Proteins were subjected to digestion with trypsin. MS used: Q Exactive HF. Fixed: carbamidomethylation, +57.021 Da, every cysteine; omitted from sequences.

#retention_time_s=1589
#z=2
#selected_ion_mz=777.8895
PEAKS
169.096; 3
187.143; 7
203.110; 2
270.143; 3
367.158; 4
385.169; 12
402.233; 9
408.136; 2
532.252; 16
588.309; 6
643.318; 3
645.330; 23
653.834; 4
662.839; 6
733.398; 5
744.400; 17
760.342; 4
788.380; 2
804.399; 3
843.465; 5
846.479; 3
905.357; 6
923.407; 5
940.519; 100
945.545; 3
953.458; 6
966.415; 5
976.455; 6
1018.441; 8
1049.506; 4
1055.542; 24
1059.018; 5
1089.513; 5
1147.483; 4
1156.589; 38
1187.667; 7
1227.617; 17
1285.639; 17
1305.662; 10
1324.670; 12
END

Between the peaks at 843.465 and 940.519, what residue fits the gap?
That is a gap of 97.054, so it matches proline (P) (residue mass 97.053).

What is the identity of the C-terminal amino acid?
Lysine (K).

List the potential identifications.
ETPATDPVVGWGPTK, probability 99%

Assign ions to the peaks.
169.096 int. PA | 270.143 int. TPA | 385.169 int. PATD | 402.233 y4 | 588.309 y5 | 645.330 y6 | 653.834 y13-H2O^2+ | 662.839 y13^2+ | 744.400 y7 | 843.465 y8 | 940.519 y9 | 1055.542 y10 | 1156.589 y11 | 1227.617 y12 | 1324.670 y13

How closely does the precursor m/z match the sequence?
Theoretical m/z 777.8936; mass error -5.2 ppm.

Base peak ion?
At m/z 940.519 the ion is y9, which denotes the last 9 residues (PVVGWGPTK), charge 1+.

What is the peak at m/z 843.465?
Ion: y8. m/z: 843.465. Corresponds to the last 8 residues (VVGWGPTK), charge 1+.

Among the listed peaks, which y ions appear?
y4, y5, y6, y7, y8, y9, y10, y11, y12 and y13.